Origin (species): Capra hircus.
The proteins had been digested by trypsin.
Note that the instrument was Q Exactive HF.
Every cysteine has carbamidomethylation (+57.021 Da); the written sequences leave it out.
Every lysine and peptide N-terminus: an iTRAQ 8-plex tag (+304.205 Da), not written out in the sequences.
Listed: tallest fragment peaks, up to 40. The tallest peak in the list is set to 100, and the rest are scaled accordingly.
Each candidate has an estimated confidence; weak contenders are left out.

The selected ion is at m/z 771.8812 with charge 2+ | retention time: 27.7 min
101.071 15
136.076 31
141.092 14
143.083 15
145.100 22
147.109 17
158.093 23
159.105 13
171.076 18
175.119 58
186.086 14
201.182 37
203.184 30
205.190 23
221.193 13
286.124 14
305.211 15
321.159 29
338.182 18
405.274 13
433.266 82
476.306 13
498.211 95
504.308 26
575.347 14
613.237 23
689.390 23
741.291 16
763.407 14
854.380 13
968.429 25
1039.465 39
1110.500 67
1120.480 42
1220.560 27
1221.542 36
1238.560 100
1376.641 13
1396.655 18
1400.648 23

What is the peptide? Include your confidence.
QAANLQDCYR [0.99]

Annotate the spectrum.
imm. Q	101.071
imm. Y	136.076
AA internal	143.083
y1-NH3	158.093
y1	175.119
AN internal	186.086
cleaved tag	305.211
y2-NH3	321.159
y2	338.182
a1	405.274
b1	433.266
a2	476.306
y3	498.211
b2	504.308
b3	575.347
y4	613.237
b4	689.390
y5	741.291
y6	854.380
y7	968.429
y8	1039.465
y9	1110.500

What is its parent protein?
DNA mismatch repair protein (A0A8C2NZB0), residues 397 to 406 (shared; other genes: 5).

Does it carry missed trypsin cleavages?
Missed sites: 0.

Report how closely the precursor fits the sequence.
The computed m/z is 771.8854; the error is therefore -5.5 ppm.